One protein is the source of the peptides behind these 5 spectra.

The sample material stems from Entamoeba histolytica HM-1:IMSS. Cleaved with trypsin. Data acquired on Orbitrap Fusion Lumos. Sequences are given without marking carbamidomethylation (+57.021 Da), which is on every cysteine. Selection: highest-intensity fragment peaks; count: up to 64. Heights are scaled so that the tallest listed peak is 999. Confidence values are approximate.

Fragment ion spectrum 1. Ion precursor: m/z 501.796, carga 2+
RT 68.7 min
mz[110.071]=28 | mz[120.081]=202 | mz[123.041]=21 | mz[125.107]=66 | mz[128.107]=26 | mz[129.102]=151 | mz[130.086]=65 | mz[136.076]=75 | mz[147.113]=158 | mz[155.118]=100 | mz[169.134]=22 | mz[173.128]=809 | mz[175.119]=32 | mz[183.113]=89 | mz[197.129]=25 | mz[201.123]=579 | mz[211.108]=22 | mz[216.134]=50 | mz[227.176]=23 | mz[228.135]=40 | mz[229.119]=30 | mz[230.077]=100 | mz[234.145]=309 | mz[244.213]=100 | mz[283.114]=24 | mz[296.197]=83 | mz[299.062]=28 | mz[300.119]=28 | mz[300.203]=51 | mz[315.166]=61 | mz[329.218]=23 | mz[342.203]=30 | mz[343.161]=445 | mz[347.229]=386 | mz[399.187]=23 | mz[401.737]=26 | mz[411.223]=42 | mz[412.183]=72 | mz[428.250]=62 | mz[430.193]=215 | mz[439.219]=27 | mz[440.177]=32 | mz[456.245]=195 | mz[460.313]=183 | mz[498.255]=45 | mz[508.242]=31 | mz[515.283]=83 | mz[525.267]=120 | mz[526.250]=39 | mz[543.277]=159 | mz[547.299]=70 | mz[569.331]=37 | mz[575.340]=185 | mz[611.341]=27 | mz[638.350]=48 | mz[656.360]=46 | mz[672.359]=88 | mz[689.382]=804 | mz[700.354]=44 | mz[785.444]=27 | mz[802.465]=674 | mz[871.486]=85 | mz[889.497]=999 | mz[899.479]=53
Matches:
1. LSINDILSK, probability 99%
Interpreted peaks: {"147.113": "y_1", "234.145": "y_2", "347.229": "y_3", "460.313": "y_4", "575.340": "y_5", "689.382": "y_6", "802.465": "y_7", "401.737": "y_7++", "889.497": "y_8", "201.123": "b_2", "428.250": "b_4", "543.277": "b_5", "656.360": "b_6", "129.102": "y_1-H2O", "130.086": "y_1-NH3", "216.134": "y_2-H2O", "329.218": "y_3-H2O", "672.359": "y_6-NH3", "785.444": "y_7-NH3", "871.486": "y_8-H2O", "183.113": "b_2-H2O", "296.197": "b_3-H2O", "411.223": "b_4-NH3", "525.267": "b_5-H2O", "526.250": "b_5-NH3", "638.350": "b_6-H2O", "173.128": "a_2", "515.283": "a_5", "227.176": "internal-IL", "228.135": "internal-IN", "229.119": "internal-DI", "230.077": "internal-ND", "315.166": "internal-SIN", "342.203": "internal-DIL", "343.161": "internal-IND", "430.193": "internal-SIND", "456.245": "internal-INDI"}

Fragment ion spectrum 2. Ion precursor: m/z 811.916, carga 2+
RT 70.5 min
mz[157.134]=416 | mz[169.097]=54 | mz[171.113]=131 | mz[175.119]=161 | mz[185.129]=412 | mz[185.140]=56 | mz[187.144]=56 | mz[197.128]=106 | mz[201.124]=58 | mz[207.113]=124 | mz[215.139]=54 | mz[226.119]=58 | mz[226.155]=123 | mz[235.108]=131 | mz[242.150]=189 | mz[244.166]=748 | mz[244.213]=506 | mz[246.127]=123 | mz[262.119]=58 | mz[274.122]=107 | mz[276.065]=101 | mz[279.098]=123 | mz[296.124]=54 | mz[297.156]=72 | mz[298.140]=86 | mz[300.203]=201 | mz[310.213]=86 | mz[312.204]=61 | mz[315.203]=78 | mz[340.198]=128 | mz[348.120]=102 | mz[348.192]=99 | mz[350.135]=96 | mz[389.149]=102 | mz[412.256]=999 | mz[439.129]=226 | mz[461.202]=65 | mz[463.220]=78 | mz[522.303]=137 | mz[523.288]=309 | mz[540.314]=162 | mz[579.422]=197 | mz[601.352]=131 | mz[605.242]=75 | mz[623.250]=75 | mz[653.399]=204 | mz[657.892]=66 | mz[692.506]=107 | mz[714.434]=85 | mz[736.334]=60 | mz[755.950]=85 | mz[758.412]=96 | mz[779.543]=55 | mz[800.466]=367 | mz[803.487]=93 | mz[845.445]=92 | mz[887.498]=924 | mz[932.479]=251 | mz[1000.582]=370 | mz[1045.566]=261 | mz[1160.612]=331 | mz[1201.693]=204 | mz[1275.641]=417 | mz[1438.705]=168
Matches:
1. LAYDCLSFIQPAPK, probability 99%
Interpreted peaks: {"244.166": "y_2", "315.203": "y_3", "412.256": "y_4", "540.314": "y_5", "653.399": "y_6", "800.466": "y_7", "887.498": "y_8", "1000.582": "y_9", "1160.612": "y_10", "1275.641": "y_11", "1438.705": "y_12", "185.129": "b_2", "348.192": "b_3", "463.220": "b_4", "623.250": "b_5", "736.334": "b_6", "226.155": "y_2-H2O", "523.288": "y_5-NH3", "605.242": "b_5-H2O", "157.134": "a_2", "169.097": "internal-PA", "201.124": "internal-LS", "207.113": "internal-AY-CO", "226.119": "internal-QP", "235.108": "internal-AY", "242.150": "internal-IQ", "246.127": "internal-CL-CO", "274.122": "internal-CL", "276.065": "internal-DC", "279.098": "internal-YD", "297.156": "internal-QPA", "350.135": "internal-AYD", "389.149": "internal-DCL", "439.129": "internal-YDC"}

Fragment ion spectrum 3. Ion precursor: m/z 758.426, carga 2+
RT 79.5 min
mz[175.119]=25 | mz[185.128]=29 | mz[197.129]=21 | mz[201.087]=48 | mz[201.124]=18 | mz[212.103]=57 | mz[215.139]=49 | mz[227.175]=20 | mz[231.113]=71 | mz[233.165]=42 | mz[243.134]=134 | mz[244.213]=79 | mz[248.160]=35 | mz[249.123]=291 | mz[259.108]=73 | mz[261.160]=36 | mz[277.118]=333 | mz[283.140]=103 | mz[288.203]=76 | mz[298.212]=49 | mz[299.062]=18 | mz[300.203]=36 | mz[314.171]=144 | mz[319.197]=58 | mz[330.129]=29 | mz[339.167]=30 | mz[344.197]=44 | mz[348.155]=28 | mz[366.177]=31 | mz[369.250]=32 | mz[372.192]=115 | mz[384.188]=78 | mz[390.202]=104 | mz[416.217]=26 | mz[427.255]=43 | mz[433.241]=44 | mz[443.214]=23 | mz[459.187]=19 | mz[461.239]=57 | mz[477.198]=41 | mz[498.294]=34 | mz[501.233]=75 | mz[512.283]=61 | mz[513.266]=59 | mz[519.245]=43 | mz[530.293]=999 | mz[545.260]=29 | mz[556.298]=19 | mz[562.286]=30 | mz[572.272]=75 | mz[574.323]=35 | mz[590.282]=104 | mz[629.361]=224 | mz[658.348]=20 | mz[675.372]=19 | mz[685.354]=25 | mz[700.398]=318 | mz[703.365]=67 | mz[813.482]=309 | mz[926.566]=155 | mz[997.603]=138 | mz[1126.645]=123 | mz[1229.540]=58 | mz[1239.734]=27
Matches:
1. EFIEALLAVPNATK, probability 99%
Interpreted peaks: {"248.160": "y_2", "319.197": "y_3", "433.241": "y_4", "530.293": "y_5", "629.361": "y_6", "700.398": "y_7", "813.482": "y_8", "926.566": "y_9", "997.603": "y_10", "1126.645": "y_11", "1239.734": "y_12", "277.118": "b_2", "390.202": "b_3", "519.245": "b_4", "590.282": "b_5", "703.365": "b_6", "416.217": "y_4-NH3", "512.283": "y_5-H2O", "513.266": "y_5-NH3", "259.108": "b_2-H2O", "372.192": "b_3-H2O", "501.233": "b_4-H2O", "572.272": "b_5-H2O", "685.354": "b_6-H2O", "249.123": "a_2", "562.286": "a_5", "675.372": "a_6", "185.128": "internal-AL", "197.129": "internal-VP", "201.087": "internal-EA", "212.103": "internal-PN", "215.139": "internal-IE-CO", "227.175": "internal-LL", "233.165": "internal-FI-CO", "243.134": "internal-IE", "261.160": "internal-FI", "283.140": "internal-PNA", "298.212": "internal-ALL", "314.171": "internal-IEA", "369.250": "internal-ALLA", "384.188": "internal-PNAT", "427.255": "internal-IEAL", "461.239": "internal-FIEA"}

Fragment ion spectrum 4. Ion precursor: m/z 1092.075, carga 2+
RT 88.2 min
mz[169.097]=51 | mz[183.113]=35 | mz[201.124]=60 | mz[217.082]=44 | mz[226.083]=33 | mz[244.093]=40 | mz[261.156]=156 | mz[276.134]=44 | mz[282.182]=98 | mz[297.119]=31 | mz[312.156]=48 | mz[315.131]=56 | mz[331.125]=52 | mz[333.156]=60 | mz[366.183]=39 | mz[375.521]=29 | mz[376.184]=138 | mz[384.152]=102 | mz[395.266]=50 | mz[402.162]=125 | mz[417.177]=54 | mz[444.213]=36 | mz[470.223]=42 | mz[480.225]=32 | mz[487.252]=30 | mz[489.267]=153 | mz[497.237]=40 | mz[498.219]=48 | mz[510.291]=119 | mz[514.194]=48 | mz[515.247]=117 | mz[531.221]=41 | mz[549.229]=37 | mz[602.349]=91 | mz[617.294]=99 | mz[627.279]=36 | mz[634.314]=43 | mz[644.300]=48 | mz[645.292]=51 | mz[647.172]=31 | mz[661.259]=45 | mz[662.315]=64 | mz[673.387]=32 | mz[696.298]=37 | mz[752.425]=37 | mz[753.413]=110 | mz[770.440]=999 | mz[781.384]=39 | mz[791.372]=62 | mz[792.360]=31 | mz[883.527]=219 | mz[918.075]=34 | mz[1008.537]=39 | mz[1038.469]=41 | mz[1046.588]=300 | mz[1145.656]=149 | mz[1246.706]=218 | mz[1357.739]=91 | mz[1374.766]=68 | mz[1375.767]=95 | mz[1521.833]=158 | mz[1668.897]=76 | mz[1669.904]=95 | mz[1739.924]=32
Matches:
1. LSENAFFQTVYLPALLDNK, probability 99%
Interpreted peaks: {"261.156": "y_2", "376.184": "y_3", "489.267": "y_4", "602.349": "y_5", "673.387": "y_6", "770.440": "y_7", "883.527": "y_8", "1046.588": "y_9", "1145.656": "y_10", "1246.706": "y_11", "1374.766": "y_12", "1521.833": "y_13", "1668.897": "y_14", "1739.924": "y_15", "201.124": "b_2", "444.213": "b_4", "515.247": "b_5", "662.315": "b_6", "752.425": "y_7-H2O", "753.413": "y_7-NH3", "1357.739": "y_12-NH3", "183.113": "b_2-H2O", "312.156": "b_3-H2O", "497.237": "b_5-H2O", "498.219": "b_5-NH3", "644.300": "b_6-H2O", "645.292": "b_6-NH3", "791.372": "b_7-H2O", "792.360": "b_7-NH3", "487.252": "a_5", "169.097": "internal-PA", "217.082": "internal-SE", "226.083": "internal-EN-H2O", "244.093": "internal-EN", "276.134": "internal-FQ", "282.182": "internal-LPA", "297.119": "internal-ENA-H2O", "315.131": "internal-ENA", "331.125": "internal-SEN", "333.156": "internal-NAF", "366.183": "internal-AFF", "395.266": "internal-LPAL", "402.162": "internal-SENA", "480.225": "internal-NAFF", "510.291": "internal-PALLD", "1375.767": "y_12 13C", "1669.904": "y_14 13C"}

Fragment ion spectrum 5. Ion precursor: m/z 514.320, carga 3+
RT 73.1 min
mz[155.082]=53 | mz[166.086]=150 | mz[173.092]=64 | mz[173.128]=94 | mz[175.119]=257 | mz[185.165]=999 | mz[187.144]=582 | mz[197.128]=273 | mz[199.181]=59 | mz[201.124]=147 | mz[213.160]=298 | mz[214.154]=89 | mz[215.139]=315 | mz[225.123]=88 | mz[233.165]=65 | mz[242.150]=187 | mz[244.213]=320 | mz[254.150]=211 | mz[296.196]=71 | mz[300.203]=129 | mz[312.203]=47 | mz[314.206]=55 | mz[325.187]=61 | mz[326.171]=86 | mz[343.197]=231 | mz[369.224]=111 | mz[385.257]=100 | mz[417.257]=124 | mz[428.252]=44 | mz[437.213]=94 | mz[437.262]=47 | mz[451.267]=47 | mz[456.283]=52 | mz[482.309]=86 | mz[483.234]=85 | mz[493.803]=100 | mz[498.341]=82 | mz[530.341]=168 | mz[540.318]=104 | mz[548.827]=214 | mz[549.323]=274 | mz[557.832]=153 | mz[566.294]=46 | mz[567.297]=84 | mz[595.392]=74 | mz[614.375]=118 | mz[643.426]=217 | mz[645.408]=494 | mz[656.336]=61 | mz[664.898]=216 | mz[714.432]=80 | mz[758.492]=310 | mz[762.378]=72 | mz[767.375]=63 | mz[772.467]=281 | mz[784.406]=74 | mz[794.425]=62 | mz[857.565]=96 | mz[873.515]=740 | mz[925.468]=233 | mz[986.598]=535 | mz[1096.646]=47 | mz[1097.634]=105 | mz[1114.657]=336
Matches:
1. IVTLQLTELLNKR, probability 99%
Interpreted peaks: {"175.119": "y_1", "417.257": "y_3", "530.341": "y_4", "643.426": "y_5", "772.467": "y_6", "873.515": "y_7", "437.262": "y_7++", "986.598": "y_8", "493.803": "y_8++", "1114.657": "y_9", "557.832": "y_9++", "614.375": "y_10++", "664.898": "y_11++", "714.432": "y_12++", "213.160": "b_2", "314.206": "b_3", "428.252": "y_7-H2O++", "1096.646": "y_9-H2O", "1097.634": "y_9-NH3", "548.827": "y_9-H2O++", "549.323": "y_9-NH3++", "296.196": "b_3-H2O", "185.165": "a_2", "173.128": "internal-VT-CO", "187.144": "internal-TL-CO", "197.128": "internal-TL-H2O", "201.124": "internal-VT", "214.154": "internal-LQ-CO", "215.139": "internal-TL", "242.150": "internal-LQ", "325.187": "internal-TLQ-H2O", "343.197": "internal-TLQ", "456.283": "internal-TLQL"}

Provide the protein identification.
Uncharacterized protein (EHI_035430, C4LXX4).